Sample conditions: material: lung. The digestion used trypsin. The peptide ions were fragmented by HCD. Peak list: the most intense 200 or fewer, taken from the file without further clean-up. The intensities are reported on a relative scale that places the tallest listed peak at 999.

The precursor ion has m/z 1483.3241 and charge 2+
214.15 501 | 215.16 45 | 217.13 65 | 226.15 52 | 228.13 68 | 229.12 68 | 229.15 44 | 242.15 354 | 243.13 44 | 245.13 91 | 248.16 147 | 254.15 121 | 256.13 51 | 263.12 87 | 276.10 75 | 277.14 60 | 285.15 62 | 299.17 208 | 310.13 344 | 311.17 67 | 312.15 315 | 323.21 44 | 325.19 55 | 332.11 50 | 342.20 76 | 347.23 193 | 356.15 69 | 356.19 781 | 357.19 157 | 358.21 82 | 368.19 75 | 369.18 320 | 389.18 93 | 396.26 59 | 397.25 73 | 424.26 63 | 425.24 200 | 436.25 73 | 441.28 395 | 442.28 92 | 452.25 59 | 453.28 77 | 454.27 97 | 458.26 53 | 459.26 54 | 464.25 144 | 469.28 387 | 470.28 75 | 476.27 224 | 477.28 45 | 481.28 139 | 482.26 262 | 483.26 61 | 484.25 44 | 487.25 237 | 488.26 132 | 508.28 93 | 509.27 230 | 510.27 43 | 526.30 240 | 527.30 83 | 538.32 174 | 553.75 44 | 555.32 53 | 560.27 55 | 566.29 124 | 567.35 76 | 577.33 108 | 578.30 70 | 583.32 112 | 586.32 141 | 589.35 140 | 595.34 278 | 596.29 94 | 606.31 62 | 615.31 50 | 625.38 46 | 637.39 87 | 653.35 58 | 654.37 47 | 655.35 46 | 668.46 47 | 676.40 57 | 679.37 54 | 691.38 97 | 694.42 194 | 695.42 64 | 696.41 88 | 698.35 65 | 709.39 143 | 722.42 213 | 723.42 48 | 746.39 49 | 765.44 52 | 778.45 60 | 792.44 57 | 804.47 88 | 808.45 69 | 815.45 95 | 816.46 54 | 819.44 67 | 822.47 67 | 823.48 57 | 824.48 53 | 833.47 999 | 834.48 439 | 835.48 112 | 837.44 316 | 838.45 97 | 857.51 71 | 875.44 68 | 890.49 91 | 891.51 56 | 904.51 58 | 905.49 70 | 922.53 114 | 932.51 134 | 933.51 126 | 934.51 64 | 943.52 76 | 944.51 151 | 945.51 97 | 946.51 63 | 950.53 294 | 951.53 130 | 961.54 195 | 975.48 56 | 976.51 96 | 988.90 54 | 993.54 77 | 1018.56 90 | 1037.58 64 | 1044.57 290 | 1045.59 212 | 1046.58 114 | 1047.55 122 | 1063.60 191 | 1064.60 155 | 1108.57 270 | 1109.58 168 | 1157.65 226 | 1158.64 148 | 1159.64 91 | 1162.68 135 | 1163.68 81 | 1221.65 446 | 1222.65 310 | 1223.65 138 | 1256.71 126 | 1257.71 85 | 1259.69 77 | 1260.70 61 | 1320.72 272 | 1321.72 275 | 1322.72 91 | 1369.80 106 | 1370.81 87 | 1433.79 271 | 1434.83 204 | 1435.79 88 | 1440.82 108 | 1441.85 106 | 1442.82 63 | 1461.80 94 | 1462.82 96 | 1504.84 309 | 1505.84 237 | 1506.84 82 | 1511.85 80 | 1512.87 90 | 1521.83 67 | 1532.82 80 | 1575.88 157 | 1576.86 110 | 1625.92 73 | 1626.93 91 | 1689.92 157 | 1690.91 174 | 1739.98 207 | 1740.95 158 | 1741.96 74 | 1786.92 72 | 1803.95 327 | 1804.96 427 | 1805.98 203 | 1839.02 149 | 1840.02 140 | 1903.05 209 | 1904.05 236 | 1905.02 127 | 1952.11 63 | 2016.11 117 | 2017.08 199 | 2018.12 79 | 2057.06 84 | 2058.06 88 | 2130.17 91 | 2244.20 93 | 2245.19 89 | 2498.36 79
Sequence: (cam)-ALGGIGPVDLLVNNAALVIM(ox)QPFLEVTK (prob. 75%)
Peak labels:
| m/z | ion |
|---|---|
| 248.16 | y2+ +TK |
| 347.23 | y3+ +V |
| 476.27 | y4+ +E |
| 589.35 | y5+ +L |
| 833.47 | y7+ +PF |
| 961.54 | y8+ +Q |
| 1108.57 | y9+ +M(ox) |
| 1221.65 | y10+ +I |
| 1320.72 | y11+ +V |
| 1433.79 | y12+ +L |
| 1504.84 | y13+ +A |
| 1575.88 | y14+ +A |
| 1689.92 | y15+ +N |
| 1803.95 | y16+ +N |
| 1903.05 | y17+ +V |
| 2016.11 | y18+ +L |
| 2244.20 | y20+ +DL |
| 242.15 | b2+ +(cam)-AL |
| 299.17 | b3+ +G |
| 356.19 | b4+ +G |
| 469.28 | b5+ +I |
| 526.30 | b6+ +G |
| 722.42 | b8+ +PV |
| 837.44 | b9+ +D |
| 950.53 | b10+ +L |
| 1063.60 | b11+ +L |
| 1162.68 | b12+ +V |
| 1461.80 | b15+ +NNA |
| 1532.82 | b16+ +A |
| 458.26 | y4-H2O+ |
| 943.52 | y8-H2O+ |
| 944.51 | y8-NH3+ |
| 1044.57 | y9-CH4SO+ |
| 1157.65 | y10-CH4SO+ |
| 1256.71 | y11-CH4SO+ |
| 1369.80 | y12-CH4SO+ |
| 1625.92 | y15-CH4SO+ |
| 1786.92 | y16-NH3+ |
| 1839.02 | y17-CH4SO+ |
| 1952.11 | y18-CH4SO+ |
| 508.28 | b6-H2O+ |
| 819.44 | b9-H2O+ |
| 932.51 | b10-H2O+ |
| 1259.69 | b13-NH3+ |
| 214.15 | a2+ |
| 922.53 | a10+ |
| 217.13 | int. PF-CO |
| 228.13 | int. LGG |
| 229.12 | int. DL |
| 243.13 | int. LE |
| 245.13 | int. PF |
| 254.15 | int. GPV |
| 276.10 | int. M(ox)Q |
| 285.15 | int. GGIG |
| 312.15 | int. PVD |
| 325.19 | int. GIGP |
| 342.20 | int. DLL |
| 358.21 | int. PFL |
| 369.18 | int. GPVD |
| 389.18 | int. IM(ox)Q |
| 425.24 | int. PVDL |
| 487.25 | int. PFLE |
| 488.26 | int. VIM(ox)Q |
| 538.32 | int. PVDLL |
| 586.32 | int. PFLEV |
| 637.39 | int. PVDLLV |
| 215.16 | a2+ isotope |
| 357.19 | b4+ isotope |
| 470.28 | b5+ isotope |
| 527.30 | b6+ isotope |
| 834.48 | y7+ isotope |
| 835.48 | y7+ 2nd isotope |
| 838.45 | b9+ isotope |
| 933.51 | b10-H2O+ isotope |
| 934.51 | b10-H2O+ 2nd isotope |
| 945.51 | y8-NH3+ isotope |
| 951.53 | b10+ isotope |
| 1064.60 | b11+ isotope |
| 1109.58 | y9+ isotope |
| 1163.68 | b12+ isotope |
| 1222.65 | y10+ isotope |
| 1223.65 | y10+ 2nd isotope |
| 1257.71 | y11-CH4SO+ isotope |
| 1260.70 | b13-NH3+ isotope |
| 1321.72 | y11+ isotope |
| 1322.72 | y11+ 2nd isotope |
| 1370.81 | y12-CH4SO+ isotope |
| 1505.84 | y13+ isotope |
| 1506.84 | y13+ 2nd isotope |
| 1626.93 | y15-CH4SO+ isotope |
| 1690.91 | y15+ isotope |
| 1804.96 | y16+ isotope |
| 1840.02 | y17-CH4SO+ isotope |
| 1904.05 | y17+ isotope |
| 2245.19 | y20+ isotope |